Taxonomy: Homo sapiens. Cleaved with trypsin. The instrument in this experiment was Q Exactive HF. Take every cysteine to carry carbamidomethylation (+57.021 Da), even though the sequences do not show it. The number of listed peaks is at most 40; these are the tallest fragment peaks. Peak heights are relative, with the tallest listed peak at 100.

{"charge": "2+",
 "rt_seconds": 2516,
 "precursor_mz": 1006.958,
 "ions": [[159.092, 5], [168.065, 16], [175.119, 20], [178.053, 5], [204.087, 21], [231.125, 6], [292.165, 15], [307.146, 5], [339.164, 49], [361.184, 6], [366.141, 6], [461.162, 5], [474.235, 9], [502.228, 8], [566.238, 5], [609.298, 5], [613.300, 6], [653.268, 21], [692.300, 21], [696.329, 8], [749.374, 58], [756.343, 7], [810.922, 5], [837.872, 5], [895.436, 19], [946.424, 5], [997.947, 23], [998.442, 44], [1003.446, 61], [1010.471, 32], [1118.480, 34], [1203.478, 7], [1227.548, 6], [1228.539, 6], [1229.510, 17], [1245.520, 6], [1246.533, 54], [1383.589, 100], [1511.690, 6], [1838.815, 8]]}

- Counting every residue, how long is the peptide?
  17 residues.

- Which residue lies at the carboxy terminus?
  Arginine, i.e. R.

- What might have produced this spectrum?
  #1 (-17.03)-QLNYKHQDGSYSTFGER (confidence 99%)

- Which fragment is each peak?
  y1 175.119 | YK internal 292.165 | b3 339.164 | y3 361.184 | a4 474.235 | b4 502.228 | y5 609.298 | b5-NH3 613.300 | y12++ 692.300 | y6 696.329 | b6-H2O 749.374 | y13++ 756.343 | y14++ 837.872 | b7 895.436 | y8 946.424 | precursor-H2O++ 997.947 | precursor-NH3++ 998.442 | y9 1003.446 | b8 1010.471 | y10 1118.480 | y11-H2O 1228.539 | y11-NH3 1229.510 | y11 1246.533 | y12 1383.589 | y13 1511.690 | b16 1838.815

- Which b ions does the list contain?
  b3, b4, b7, b8 and b16.